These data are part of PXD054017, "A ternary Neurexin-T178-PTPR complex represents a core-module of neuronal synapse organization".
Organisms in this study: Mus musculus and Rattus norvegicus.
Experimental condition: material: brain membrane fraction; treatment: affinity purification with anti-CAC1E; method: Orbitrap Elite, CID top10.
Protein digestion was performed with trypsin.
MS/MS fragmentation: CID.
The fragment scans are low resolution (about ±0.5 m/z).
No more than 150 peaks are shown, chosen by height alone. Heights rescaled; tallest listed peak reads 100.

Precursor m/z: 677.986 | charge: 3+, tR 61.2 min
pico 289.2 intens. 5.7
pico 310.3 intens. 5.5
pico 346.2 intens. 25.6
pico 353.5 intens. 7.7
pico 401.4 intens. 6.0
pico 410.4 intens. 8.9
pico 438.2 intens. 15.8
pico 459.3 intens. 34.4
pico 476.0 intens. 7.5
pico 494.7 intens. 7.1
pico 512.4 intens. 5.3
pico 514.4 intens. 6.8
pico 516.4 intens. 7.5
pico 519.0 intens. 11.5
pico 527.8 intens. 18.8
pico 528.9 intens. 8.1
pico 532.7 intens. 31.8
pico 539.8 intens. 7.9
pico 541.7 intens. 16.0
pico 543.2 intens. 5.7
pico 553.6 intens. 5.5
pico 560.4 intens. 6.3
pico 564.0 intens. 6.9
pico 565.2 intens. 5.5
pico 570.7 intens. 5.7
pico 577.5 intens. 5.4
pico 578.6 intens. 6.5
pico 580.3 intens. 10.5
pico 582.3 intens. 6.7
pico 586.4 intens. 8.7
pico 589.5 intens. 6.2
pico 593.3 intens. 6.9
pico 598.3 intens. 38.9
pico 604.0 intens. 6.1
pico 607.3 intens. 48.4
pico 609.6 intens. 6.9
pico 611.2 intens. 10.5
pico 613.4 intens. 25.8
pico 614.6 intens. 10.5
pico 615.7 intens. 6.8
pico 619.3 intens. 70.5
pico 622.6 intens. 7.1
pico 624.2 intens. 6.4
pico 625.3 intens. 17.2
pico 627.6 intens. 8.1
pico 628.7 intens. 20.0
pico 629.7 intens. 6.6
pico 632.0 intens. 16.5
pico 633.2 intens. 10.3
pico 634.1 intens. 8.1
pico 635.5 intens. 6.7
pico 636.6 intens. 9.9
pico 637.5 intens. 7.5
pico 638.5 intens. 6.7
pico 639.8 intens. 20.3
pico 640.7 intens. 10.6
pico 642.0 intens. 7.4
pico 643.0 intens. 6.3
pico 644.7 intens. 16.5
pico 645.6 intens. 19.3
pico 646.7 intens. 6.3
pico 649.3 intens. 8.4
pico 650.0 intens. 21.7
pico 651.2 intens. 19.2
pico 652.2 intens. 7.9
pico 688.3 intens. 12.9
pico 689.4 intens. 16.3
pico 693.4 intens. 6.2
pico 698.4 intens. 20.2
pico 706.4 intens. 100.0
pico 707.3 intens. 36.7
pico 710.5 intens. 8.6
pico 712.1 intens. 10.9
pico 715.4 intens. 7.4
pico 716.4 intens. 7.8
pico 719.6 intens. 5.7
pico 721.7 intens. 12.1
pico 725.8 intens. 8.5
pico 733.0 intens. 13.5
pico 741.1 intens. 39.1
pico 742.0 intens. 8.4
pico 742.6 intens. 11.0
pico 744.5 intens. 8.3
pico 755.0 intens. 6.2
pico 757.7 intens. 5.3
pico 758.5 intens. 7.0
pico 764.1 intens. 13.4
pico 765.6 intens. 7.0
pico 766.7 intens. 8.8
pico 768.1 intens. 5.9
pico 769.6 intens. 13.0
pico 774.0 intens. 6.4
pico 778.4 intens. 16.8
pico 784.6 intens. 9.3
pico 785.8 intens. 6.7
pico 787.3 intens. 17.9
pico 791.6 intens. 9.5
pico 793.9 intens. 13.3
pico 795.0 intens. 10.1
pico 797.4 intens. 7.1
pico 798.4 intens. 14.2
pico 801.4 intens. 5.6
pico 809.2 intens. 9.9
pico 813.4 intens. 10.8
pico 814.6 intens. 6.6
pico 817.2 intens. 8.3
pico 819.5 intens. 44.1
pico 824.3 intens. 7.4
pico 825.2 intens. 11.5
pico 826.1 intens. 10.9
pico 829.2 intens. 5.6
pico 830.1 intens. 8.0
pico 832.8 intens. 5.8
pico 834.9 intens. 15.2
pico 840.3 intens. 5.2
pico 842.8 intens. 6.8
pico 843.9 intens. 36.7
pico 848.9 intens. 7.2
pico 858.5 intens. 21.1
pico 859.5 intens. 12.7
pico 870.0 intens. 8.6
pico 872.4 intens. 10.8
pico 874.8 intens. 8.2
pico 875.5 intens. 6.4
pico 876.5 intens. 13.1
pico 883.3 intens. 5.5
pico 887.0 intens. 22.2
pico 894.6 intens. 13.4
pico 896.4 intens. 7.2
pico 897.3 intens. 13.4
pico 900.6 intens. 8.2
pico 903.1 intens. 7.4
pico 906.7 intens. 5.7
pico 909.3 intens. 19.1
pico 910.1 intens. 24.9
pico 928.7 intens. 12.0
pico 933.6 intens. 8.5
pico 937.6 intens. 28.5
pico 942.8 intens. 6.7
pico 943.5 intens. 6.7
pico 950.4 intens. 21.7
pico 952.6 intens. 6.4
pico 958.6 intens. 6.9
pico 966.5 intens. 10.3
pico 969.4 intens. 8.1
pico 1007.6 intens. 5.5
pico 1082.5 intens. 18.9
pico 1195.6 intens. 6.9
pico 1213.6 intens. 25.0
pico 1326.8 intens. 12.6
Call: SATGEAWHEIMLSC(+57.02)LGNR, probability 99%
Formula: C85H134N26O28S2
Calculated mass: 2030.9302 Da
Intensity explained: 36%
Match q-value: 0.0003
Peak assignments:
m/z 289.2: y2
m/z 346.2: y3
m/z 410.4: y7 2+
m/z 459.3: y4
m/z 532.7: y9 2+ or b10-H2O 2+
m/z 541.7: b10 2+
m/z 598.3: b11-H2O 2+
m/z 607.3: b11 2+
m/z 619.3: y5
m/z 688.3: y6-H2O
m/z 689.4: y6-NH3
m/z 706.4: y6
m/z 758.5: y12 2+
m/z 787.3: b14 2+
m/z 793.9: y13 2+
m/z 819.5: y7
m/z 840.3: b8
m/z 843.9: b15 2+
m/z 858.5: y14 2+
m/z 872.4: b16 2+
m/z 887.0: y15 2+
m/z 937.6: y16 2+
m/z 950.4: y8
m/z 969.4: b9
m/z 1082.5: b10
m/z 1195.6: b11-H2O
m/z 1213.6: b11